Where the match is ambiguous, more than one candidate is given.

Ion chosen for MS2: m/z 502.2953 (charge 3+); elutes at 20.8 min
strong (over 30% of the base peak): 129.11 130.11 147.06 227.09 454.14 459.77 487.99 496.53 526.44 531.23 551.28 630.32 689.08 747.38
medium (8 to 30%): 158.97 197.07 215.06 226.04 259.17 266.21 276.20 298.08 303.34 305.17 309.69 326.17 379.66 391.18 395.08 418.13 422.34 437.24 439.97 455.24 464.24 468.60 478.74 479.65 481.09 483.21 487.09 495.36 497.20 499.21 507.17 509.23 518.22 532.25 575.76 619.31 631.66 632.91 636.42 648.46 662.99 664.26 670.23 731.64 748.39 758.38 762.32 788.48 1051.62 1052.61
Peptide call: KPEVPPVKVPEASK
ID confidence: 99%
Lower-ranked matches: none close
Modifications: none; Elemental formula: C69H117N17O20; Theoretical neutral mass: 1503.8661 Da; Precursor mass error: -1.3 ppm; Intensity explained: 60%; Protein match: Isoform 12 of Titin (TTN, Q8WZ42-12); Residues: 12114-12127; Organism: Homo sapiens; Observed mass: 1503.864 Da; Order not shown by the fragments: P10-E11
Matched peaks: y1-H2O = 129.11, y1 = 147.06, b2 = 226.04, y5²⁺ = 266.21, b5²⁺ = 276.20, y3 = 305.17, y7²⁺ = 379.66, b4-NH3 = 437.24, b4 = 454.14, y13³⁺ = 459.77, b9-H2O²⁺ = 478.74, b9²⁺ = 487.99, p-H2O³⁺ = 496.53, y10²⁺ = 526.44, y5 = 531.23, y5 iso1 = 532.25, b5 = 551.28, y11²⁺ = 575.76, y6 = 630.32, b12²⁺ = 636.42, b6 = 648.46, y13²⁺ = 689.08, b7 = 747.38, b7 iso1 = 748.39, y7 = 758.38, y10 = 1051.62, y10 iso1 = 1052.61

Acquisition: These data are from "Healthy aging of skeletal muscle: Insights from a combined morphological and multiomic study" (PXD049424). Sample from Homo sapiens. Recorded for this sample: material: skeletal muscle biopsy; clinical group: healthy (no neuromuscular disorder); extract: whole tissue protein lysate, tryptic digest. Digest: trypsin. Instrument: Orbitrap Fusion Lumos; fragmentation: HCD. Fragment masses are of low resolution, good to about 0.5 m/z.